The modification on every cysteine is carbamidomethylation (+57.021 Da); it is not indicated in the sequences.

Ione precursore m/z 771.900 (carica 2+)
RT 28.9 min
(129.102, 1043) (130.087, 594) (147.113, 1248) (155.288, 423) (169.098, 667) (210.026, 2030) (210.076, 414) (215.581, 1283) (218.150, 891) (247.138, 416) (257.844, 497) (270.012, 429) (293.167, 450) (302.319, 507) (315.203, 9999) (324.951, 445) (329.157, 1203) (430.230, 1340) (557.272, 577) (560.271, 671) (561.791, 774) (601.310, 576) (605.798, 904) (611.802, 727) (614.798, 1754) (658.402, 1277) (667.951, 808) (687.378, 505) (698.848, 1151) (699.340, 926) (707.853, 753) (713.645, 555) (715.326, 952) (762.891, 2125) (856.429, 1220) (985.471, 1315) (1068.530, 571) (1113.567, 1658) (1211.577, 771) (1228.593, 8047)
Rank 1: RGDEVWIEKDPAK 0.99
Modified residues: none
Formula: C68H107N19O22
Calculated monoisotopic mass: 1541.7838 Da
Bonds covered: 8 of 12
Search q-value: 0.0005
From protein: Complement C1q subcomponent subunit A (C1qa, P98086)
Species: Mus musculus
Fragment ions:
| m/z | ion |
|---|---|
| 147.113 | y1 +K |
| 218.150 | y2 +A |
| 315.203 | y3 +P |
| 430.230 | y4 +D |
| 687.378 | y6 +EK |
| 329.157 | b3 +RGD |
| 557.272 | b5 +EV |
| 856.429 | b7 +WI |
| 985.471 | b8 +E |
| 1113.567 | b9 +K |
| 1228.593 | b10 +D |
| 614.798 | b10^2 |
| 698.848 | b12^2 +PA |
| 129.102 | y1-H2O |
| 130.087 | y1-NH3 |
| 1211.577 | b10-NH3 |
| 605.798 | b10-H2O^2 |
| 762.891 | p-H2O^2 |
| 169.098 | int. PA |

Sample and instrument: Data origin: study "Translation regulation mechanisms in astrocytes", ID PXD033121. Sample origin: Mus musculus. The digestion used trypsin. How were the spectra acquired? On Q Exactive HF, using HCD.